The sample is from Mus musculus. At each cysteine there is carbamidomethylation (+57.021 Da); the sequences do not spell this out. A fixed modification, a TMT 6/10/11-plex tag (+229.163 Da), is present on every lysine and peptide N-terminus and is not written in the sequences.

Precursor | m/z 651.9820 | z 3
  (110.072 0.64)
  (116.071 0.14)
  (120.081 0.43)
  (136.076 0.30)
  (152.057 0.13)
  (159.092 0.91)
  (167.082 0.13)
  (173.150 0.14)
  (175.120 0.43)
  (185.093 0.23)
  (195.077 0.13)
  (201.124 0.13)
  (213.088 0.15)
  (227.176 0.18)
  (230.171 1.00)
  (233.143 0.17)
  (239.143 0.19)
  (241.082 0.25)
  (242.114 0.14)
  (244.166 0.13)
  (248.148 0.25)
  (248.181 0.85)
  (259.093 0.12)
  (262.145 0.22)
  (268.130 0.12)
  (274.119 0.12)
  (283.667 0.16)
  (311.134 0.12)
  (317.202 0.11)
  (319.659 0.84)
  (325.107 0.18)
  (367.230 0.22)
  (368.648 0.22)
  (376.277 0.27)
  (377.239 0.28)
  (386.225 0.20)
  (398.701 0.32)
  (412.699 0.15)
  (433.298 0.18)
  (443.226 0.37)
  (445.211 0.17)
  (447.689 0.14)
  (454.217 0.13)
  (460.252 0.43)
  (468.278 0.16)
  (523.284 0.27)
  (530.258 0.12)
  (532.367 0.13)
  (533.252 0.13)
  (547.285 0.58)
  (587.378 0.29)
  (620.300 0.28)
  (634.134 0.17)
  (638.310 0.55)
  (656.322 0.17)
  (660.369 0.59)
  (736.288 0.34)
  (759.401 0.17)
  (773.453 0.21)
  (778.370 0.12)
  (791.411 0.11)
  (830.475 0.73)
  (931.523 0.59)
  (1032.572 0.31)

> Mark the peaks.
110.072 [imm(H)], 159.092 [imm(W)], 167.082 [int SP-H2O], 175.120 [y1], 185.093 [int SP], 201.124 [int LS], 227.176 [int LL], 230.171 [whole tag], 262.145 [b3-H3PO4++], 311.134 [b3++], 317.202 [b1], 319.659 [b4-H3PO4++], 368.648 [b4++], 386.225 [b2-H3PO4], 412.699 [b5-H3PO4++], 443.226 [y4-NH3], 460.252 [y4], 523.284 [b3-H3PO4], 530.258 [y5-NH3], 547.285 [y5], 638.310 [b4-H3PO4], 660.369 [y6], 736.288 [b4], 773.453 [y7], 830.475 [y8], 931.523 [y9], 1032.572 [y10]

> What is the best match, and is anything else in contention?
{"SS[Phospho]HDWTTGLLSPSTR": 0.90, "S[Phospho]SHDWTTGLLSPSTR": 0.05}

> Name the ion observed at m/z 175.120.
m/z 175.120, ion y1, the last residue (R), charge 1+.

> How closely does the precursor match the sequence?
We calculate m/z 651.9805, so the error is +2.3 ppm.

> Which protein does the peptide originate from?
A-kinase anchor protein SPHKAP (Sphkap, Q6NSW3), residues 1200 to 1214.

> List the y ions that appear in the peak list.
y1, y4, y5, y6, y7, y8, y9 and y10.